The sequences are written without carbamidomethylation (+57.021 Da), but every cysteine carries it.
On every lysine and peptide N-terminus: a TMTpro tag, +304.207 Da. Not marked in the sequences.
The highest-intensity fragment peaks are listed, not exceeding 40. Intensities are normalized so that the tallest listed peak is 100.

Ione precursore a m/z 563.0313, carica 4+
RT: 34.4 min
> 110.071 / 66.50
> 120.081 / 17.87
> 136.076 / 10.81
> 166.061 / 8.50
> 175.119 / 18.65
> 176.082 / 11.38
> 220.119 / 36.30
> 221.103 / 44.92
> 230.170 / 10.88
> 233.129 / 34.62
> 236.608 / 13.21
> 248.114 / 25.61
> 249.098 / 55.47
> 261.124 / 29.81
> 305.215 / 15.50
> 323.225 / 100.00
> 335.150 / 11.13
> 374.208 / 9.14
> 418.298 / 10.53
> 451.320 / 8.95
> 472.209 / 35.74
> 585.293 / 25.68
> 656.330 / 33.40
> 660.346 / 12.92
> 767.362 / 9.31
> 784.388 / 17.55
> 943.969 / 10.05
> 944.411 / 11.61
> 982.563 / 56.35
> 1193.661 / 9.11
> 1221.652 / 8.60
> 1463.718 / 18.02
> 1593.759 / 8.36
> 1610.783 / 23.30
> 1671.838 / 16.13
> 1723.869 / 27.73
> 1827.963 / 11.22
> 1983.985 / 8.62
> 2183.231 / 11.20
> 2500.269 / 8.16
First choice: QHPYLFSQCQAIHCR - 99%
Modifications: only the fixed ones
Monoisotopic mass: 2248.0955 Da
Precursor mass error: +0.3 ppm
Explained intensity: 33%
Backbone bonds with an ion: 7 of 14
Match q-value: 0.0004
Protein match: Leukotriene A-4 hydrolase (Lta4h, P30349)
Protein's organism: Rattus norvegicus
Annotation: 110.071: imm. H, 472.209: y3, 656.330: y5, 585.293: y4, 175.119: y1, 120.081: imm. F, 784.388: y6, 305.215: intact tag, 236.608: y3++, 944.411: y7, 335.150: y2, 136.076: imm. Y, 767.362: y6-NH3, 374.208: internal-PYL

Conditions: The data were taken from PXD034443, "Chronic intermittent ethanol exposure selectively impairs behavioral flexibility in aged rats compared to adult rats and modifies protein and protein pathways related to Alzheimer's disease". Taxonomy: Rattus norvegicus. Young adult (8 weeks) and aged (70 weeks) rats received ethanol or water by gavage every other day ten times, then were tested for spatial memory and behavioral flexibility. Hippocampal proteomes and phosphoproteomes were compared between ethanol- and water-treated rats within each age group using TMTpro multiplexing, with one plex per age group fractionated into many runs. The sample: material: hippocampus; time: young adult (8 weeks old at start); tmt mix: ethanol gavage and water gavage rats; fraction: 9. Proteins were proteolysed with trypsin. Acquisition was done on Q Exactive HF.